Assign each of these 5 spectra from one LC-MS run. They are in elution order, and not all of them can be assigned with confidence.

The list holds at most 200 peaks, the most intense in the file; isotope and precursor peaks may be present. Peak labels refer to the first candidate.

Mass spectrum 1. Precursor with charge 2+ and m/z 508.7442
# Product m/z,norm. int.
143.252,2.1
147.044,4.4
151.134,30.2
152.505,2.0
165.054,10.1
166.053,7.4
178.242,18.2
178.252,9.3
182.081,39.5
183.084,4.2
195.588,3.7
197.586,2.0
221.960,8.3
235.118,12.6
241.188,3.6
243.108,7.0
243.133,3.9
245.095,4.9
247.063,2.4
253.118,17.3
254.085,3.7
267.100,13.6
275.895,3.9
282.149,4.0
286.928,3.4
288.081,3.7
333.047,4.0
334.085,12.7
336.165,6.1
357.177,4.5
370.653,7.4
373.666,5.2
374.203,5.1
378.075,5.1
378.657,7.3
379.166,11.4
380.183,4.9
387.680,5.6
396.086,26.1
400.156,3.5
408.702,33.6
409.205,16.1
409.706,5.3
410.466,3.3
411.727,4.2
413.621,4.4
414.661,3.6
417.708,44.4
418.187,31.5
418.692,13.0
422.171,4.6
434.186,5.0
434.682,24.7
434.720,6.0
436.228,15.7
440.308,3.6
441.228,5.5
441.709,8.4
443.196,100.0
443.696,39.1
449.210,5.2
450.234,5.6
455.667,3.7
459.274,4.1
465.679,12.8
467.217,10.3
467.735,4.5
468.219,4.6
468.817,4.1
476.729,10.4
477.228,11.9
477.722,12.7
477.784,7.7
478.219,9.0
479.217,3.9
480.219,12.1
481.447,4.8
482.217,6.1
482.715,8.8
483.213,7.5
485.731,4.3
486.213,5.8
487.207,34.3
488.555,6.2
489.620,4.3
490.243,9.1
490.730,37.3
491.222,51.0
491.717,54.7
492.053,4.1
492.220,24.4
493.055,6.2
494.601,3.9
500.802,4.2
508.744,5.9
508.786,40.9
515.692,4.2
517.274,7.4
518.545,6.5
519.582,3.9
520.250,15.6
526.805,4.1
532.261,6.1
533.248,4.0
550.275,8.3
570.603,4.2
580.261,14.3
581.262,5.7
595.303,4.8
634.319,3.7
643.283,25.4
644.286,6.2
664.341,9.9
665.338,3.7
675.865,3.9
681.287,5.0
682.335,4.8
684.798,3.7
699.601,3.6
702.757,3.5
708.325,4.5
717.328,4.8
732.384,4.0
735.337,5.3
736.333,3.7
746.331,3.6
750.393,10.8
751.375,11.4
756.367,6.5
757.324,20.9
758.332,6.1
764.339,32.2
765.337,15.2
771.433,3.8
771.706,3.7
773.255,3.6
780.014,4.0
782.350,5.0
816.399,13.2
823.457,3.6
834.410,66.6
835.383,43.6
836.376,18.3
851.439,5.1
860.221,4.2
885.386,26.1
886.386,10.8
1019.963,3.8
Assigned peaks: y1+ = 166.053 | y2+ = 267.100 | y3+ = 380.183 | b8-NH3++ = 417.708 | b4-NH3+ = 434.186 | y4-H2O+ = 449.210 | y4+ = 467.217 | y4+ isotope = 468.219 | precursor++ = 508.744 | b5-H2O+ = 532.261 | b5-NH3+ = 533.248 | b5+ = 550.275 | b7-H2O+ = 732.384 | b7+ = 750.393 | y7+ = 751.375 | b8-NH3+ = 834.410 | b8+ = 851.439
Proposed sequence: QHQGVSLTM[Oxidation] - leaning, 80%; else HPSASYNQL - doubtful, 10%
Different peptides fit this precursor.
Neutral mass: 1015.474 Da

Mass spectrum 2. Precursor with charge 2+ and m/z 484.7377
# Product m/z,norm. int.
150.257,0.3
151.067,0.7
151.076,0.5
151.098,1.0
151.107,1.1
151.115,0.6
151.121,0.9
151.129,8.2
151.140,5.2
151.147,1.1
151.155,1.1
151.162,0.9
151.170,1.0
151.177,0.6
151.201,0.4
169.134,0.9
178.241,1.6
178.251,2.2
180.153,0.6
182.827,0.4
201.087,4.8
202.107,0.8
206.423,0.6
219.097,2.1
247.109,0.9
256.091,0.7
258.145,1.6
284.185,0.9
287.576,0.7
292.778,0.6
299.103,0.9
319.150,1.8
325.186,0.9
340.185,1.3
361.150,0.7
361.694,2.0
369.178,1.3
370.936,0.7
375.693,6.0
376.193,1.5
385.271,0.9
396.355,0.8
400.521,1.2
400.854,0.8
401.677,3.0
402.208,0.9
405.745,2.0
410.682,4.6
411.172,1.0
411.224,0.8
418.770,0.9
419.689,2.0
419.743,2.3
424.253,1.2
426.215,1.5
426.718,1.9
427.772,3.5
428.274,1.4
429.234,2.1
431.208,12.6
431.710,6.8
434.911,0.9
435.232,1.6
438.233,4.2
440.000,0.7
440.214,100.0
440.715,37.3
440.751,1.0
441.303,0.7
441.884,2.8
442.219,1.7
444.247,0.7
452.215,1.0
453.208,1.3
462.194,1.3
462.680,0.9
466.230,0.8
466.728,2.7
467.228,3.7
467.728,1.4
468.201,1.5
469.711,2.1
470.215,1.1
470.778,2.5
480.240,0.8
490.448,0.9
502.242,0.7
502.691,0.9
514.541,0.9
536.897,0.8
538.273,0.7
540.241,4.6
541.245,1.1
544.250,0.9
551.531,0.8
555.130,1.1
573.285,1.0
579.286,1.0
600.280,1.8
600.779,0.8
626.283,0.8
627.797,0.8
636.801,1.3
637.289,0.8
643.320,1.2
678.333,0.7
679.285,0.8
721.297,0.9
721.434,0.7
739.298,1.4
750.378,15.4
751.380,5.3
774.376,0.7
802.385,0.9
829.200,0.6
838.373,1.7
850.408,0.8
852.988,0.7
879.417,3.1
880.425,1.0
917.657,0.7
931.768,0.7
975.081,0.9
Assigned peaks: y2-H2O+ = 201.087 | y2+ = 219.097 | b6++ = 319.150 | int(PLE) = 340.185 | b7++ = 375.693 | b7++ isotope = 376.193 | y4-H2O+ = 411.224 | y4+ = 429.234 | b8-H2O++ = 431.208 | b8-H2O++ isotope = 431.710 | b8++ = 440.214 | b8++ isotope = 440.715 | b4+ = 453.208 | b5+ = 540.241 | b5+ isotope = 541.245 | b6+ = 637.289 | b7+ = 750.378 | b7+ isotope = 751.380 | b8+ = 879.417 | b8+ isotope = 880.425
Proposed sequence: THVDSPLEA - confident, 99%
Molecular formula: C41H65N11O16; Monoisotopic mass: 967.4611 Da; Bond coverage: 5 of 8; Protein's organism: Homo sapiens; Neutral mass: 967.461 Da; Residues whose order the peaks leave open: T1-D4

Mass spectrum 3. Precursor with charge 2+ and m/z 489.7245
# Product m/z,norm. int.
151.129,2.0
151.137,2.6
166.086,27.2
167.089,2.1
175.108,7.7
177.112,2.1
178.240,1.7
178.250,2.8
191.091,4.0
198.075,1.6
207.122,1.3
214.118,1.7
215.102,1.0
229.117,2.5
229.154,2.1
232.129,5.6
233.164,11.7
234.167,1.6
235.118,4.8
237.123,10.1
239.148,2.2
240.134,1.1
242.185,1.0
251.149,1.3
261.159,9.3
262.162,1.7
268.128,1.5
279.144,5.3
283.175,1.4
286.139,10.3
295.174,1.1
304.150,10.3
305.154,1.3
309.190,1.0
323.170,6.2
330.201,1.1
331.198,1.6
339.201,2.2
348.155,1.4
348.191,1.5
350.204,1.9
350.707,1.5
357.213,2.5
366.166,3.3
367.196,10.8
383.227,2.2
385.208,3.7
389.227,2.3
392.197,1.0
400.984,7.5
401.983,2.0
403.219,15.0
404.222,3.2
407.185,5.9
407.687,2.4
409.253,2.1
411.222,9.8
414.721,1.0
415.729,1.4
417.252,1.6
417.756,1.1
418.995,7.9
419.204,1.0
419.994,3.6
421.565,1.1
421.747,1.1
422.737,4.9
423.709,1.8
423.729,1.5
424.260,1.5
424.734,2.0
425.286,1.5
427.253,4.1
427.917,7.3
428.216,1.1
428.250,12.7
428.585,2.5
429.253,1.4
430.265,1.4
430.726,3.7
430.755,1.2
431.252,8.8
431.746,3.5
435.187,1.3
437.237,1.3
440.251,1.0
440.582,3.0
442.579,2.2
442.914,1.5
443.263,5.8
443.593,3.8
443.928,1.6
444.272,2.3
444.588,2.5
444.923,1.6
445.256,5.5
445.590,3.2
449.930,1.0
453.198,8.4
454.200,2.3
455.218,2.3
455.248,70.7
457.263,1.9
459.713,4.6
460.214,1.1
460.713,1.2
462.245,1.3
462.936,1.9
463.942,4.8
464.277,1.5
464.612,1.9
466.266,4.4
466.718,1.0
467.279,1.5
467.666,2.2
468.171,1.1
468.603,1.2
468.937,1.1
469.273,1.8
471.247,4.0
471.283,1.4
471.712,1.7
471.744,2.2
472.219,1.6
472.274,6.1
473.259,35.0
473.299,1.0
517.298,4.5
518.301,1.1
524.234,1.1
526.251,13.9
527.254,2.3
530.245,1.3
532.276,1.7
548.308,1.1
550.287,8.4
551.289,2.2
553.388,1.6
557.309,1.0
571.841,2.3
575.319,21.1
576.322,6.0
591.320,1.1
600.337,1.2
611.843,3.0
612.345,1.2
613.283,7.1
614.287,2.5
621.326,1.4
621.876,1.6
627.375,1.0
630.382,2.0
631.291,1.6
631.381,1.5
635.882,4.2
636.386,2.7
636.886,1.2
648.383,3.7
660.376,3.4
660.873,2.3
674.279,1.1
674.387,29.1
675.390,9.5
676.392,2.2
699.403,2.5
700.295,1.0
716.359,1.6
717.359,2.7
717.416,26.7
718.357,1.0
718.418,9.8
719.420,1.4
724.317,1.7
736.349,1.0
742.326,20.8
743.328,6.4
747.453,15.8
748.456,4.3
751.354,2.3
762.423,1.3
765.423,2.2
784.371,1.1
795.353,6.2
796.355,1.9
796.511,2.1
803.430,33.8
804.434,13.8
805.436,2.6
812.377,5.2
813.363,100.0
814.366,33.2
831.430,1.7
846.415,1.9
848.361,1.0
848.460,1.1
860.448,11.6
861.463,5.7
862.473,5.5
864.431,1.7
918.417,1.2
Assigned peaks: y1+ = 166.086 | y1+ isotope = 167.089 | y2+ = 237.123 | y3-H2O+ = 348.155 | y3+ = 366.166 | y4-H2O+ = 435.187 | y4+ = 453.198 | y4+ isotope = 454.200 | b4+ = 455.218 | y5+ = 524.234 | b5+ = 526.251 | b5+ isotope = 527.254 | b6+ = 613.283 | b6+ isotope = 614.287 | b7-H2O+ = 724.317 | b7+ = 742.326 | b7+ isotope = 743.328 | b8-H2O+ = 795.353 | b8-H2O+ isotope = 796.355 | b8+ = 813.363 | b8+ isotope = 814.366
Proposed sequence: LPDEASEAF - confident, 98%
Molecular formula: C43H63N9O17; Monoisotopic mass: 977.4342 Da; Bond coverage: 5 of 8; Protein's organism: Homo sapiens; Neutral mass: 977.434 Da; Residues whose order the peaks leave open: L1-E4
Likely interfering peptide: KLDAFVEGV/2 at m/z 489.27, with y2+ = 175.108 | b2+ = 242.185 | y3+ = 304.150 | b3+ = 357.213 | y4+ = 403.219 | b4+ = 428.250 | y5+ = 550.287 | b5+ = 575.319 | y6+ = 621.326 | b6+ = 674.387 | y7+ = 736.349 | b7+ = 803.430 | b8+ = 860.448

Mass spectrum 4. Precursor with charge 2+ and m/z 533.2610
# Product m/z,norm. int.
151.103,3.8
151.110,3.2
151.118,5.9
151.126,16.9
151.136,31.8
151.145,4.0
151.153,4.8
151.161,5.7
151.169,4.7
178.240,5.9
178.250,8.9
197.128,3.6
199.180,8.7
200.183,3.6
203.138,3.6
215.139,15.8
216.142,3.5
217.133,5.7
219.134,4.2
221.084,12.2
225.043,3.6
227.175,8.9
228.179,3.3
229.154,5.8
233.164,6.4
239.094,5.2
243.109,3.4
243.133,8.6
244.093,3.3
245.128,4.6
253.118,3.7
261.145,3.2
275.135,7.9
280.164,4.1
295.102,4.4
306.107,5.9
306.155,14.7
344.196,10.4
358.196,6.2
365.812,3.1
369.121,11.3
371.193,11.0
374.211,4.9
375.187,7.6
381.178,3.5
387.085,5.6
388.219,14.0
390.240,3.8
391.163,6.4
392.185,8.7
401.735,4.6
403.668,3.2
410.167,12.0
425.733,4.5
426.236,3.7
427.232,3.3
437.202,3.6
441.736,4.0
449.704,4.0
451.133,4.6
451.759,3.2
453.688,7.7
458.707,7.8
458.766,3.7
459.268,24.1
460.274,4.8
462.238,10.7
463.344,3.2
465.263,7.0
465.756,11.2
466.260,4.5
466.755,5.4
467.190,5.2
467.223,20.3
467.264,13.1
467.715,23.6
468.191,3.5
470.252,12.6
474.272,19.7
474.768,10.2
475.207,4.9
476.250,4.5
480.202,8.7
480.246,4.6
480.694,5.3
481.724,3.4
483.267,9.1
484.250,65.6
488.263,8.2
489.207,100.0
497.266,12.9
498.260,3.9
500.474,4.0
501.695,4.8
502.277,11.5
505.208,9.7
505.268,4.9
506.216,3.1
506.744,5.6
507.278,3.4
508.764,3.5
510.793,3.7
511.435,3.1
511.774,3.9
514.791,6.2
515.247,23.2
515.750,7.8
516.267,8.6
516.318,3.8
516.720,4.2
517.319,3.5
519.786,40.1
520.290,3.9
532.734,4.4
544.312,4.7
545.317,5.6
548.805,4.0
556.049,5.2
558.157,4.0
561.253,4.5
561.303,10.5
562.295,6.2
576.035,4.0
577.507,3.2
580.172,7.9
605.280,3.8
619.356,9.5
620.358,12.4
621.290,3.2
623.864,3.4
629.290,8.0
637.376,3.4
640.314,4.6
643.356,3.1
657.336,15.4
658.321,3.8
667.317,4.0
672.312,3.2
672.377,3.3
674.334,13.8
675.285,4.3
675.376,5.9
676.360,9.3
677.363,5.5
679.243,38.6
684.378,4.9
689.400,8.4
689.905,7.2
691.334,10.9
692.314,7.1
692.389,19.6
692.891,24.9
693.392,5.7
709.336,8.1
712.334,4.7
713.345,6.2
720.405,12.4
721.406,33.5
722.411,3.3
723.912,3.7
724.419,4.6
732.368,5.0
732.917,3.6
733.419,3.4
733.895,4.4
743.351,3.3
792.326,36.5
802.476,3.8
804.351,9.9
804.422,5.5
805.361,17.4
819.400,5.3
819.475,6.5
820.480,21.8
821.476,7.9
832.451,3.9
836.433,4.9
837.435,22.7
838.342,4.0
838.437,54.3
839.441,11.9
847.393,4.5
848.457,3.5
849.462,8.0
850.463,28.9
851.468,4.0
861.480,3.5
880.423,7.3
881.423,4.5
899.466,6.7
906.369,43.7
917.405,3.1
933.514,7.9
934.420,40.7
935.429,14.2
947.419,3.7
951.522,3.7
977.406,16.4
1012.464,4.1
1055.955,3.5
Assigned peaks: a2+ = 199.180 | b2+ = 227.175 | b2+ isotope = 228.179 | y2-H2O+ = 243.133 | y2+ = 261.145 | b3+ = 374.211 | y3+ = 375.187 | b5+ = 562.295 | y5+ = 605.280 | y6-NH3+ = 675.285 | b6+ = 691.334 | y6+ = 692.314 | b7+ = 805.361 | b8-NH3+ = 917.405 | b8+ = 934.420 | b8+ isotope = 935.429
Proposed sequence: LLM[Oxidation]STENEL - fairly confident, 90%
Molecular formula: C44H76N10O18S; Monoisotopic mass: 1064.5060 Da; Bond coverage: 7 of 8; Protein's organism: Homo sapiens; Neutral mass: 1064.507 Da; Residues whose order the peaks leave open: none

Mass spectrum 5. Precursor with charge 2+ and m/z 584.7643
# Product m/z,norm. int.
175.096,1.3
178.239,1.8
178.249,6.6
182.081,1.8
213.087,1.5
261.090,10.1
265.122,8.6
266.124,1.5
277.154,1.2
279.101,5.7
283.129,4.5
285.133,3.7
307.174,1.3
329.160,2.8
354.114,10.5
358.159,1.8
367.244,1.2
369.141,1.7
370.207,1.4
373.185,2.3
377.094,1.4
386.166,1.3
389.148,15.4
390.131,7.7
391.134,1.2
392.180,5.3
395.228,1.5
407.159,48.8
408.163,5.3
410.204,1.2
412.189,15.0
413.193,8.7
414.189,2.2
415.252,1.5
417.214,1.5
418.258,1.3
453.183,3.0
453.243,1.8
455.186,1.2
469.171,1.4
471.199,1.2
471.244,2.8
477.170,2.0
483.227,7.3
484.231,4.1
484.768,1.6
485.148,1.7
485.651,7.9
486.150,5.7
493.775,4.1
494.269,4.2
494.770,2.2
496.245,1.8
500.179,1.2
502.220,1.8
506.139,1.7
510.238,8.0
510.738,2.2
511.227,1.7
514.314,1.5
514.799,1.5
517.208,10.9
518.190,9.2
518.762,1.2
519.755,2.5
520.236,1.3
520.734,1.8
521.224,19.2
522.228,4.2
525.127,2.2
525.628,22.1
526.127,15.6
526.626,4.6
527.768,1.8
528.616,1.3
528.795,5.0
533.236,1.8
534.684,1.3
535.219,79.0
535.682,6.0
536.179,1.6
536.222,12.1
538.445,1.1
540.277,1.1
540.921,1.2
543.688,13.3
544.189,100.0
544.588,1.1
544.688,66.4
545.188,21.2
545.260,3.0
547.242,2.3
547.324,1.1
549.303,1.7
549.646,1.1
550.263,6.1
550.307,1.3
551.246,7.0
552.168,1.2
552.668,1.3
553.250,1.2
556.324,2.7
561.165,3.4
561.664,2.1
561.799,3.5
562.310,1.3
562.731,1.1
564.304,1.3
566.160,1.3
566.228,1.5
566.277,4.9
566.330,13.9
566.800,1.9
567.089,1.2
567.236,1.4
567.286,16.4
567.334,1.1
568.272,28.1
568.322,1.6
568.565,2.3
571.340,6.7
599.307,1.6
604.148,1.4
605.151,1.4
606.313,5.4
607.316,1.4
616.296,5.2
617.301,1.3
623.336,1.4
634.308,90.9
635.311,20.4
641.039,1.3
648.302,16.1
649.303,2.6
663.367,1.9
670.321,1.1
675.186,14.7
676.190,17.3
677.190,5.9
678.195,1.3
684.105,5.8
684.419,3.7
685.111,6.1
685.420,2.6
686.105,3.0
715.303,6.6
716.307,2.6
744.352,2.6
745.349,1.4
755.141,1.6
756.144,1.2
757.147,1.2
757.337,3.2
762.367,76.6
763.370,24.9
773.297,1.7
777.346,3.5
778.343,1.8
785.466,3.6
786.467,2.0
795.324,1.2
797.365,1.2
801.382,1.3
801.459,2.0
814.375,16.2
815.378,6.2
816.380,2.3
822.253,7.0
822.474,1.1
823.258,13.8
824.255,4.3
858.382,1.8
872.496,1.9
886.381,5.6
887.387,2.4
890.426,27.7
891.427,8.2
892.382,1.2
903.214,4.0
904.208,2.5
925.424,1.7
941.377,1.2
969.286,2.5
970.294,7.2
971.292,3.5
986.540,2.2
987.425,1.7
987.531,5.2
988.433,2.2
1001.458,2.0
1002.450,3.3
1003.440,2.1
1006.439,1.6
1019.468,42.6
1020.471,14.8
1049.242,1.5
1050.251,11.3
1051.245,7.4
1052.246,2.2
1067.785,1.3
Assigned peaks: y2-H2O+ = 261.090 | b2+ = 277.154 | y2+ = 279.101 | int(DEI) = 358.159 | int(IQQ) = 370.207 | int(QQE) = 386.166 | y3-H2O+ = 389.148 | y3-NH3+ = 390.131 | y3-NH3+ isotope = 391.134 | b3+ = 392.180 | y3+ = 407.159 | y3+ isotope = 408.163 | y4-H2O+ = 517.208 | y4-NH3+ = 518.190 | b4+ = 521.224 | b4+ isotope = 522.228 | y4+ = 535.219 | y4+ isotope = 536.222 | a5+ = 606.313 | a5+ isotope = 607.316 | b5-H2O+ = 616.296 | b5-H2O+ isotope = 617.301 | b5+ = 634.308 | b5+ isotope = 635.311 | y5+ = 648.302 | y5+ isotope = 649.303 | b6-H2O+ = 744.352 | b6-H2O+ isotope = 745.349 | b6+ = 762.367 | b6+ isotope = 763.370 | y6+ = 777.346 | y6+ isotope = 778.343 | b7+ = 890.426 | b7+ isotope = 891.427 | b8-H2O+ = 1001.458 | b8-NH3+ = 1002.450 | b8+ = 1019.468 | b8+ isotope = 1020.471
Proposed sequence: IYDEIQQEM - confident, 99%
Molecular formula: C50H77N11O19S; Monoisotopic mass: 1167.5118 Da; Bond coverage: 7 of 8; Neutral mass: 1167.514 Da; Residues whose order the peaks leave open: I1-Y2

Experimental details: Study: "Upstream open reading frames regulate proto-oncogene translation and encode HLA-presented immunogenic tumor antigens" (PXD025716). Sample organism: Homo sapiens. Recorded for this sample: material: CD34-enriched hematopoietic progenitor cells from mobilized blood; clinical group: benign (no hematological malignancy); extract: HLA class I peptides (W6/32 immunoaffinity); method: nano-LC-MS/MS, Orbitrap Fusion Lumos, CID, positive. A protease was not used on the sample before the peptides were measured. Fragmentation was carried out by CID.